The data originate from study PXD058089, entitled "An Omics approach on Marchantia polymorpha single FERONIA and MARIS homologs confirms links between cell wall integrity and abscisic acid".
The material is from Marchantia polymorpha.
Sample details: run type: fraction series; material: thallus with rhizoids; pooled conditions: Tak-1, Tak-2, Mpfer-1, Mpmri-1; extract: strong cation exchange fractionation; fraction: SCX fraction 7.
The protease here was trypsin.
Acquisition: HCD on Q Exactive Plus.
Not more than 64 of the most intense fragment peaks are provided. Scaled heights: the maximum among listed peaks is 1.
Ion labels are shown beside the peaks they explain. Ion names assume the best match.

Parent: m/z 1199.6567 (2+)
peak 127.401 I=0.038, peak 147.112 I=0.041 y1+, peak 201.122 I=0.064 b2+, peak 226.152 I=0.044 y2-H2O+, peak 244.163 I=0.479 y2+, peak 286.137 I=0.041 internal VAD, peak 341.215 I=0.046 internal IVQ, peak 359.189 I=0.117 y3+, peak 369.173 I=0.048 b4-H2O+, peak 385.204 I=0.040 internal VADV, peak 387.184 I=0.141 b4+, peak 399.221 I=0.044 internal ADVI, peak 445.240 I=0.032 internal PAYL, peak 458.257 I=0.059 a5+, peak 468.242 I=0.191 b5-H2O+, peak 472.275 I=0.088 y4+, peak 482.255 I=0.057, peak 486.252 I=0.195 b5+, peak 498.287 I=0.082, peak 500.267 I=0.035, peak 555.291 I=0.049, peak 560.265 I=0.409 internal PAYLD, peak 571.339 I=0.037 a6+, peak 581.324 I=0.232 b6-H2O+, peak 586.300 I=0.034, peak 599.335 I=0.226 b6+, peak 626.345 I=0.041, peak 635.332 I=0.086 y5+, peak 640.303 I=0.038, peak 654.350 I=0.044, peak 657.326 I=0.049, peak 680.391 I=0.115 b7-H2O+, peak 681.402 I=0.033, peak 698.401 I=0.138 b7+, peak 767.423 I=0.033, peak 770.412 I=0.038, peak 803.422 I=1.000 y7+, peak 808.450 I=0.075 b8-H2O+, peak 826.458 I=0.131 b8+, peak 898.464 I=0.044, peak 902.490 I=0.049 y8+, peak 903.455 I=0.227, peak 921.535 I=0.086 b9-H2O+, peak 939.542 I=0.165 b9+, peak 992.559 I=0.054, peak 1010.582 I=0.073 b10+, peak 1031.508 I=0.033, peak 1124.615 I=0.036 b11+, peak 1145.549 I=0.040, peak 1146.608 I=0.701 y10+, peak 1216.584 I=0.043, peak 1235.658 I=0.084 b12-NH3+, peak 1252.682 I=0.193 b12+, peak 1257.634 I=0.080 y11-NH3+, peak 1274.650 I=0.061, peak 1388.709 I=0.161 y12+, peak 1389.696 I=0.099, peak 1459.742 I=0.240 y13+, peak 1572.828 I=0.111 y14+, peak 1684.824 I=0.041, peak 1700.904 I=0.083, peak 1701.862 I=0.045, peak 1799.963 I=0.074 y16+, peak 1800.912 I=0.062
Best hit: TVADVIVQLANQPFVPAYLDPK
Probability correct: 99%
Alternative assignments: none close
Mods: none | Elemental formula: C112H176N26O32 | Calculated monoisotopic mass: 2397.2944 Da | Precursor error: +1.9 ppm | Share of listed intensity explained: 81% | Cleavages seen: 17 of 21 | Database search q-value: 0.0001 | Precursor neutral mass: 2397.299 Da | Order taken from the database: T1-V2, A3-D4, P13-F14, P16-A17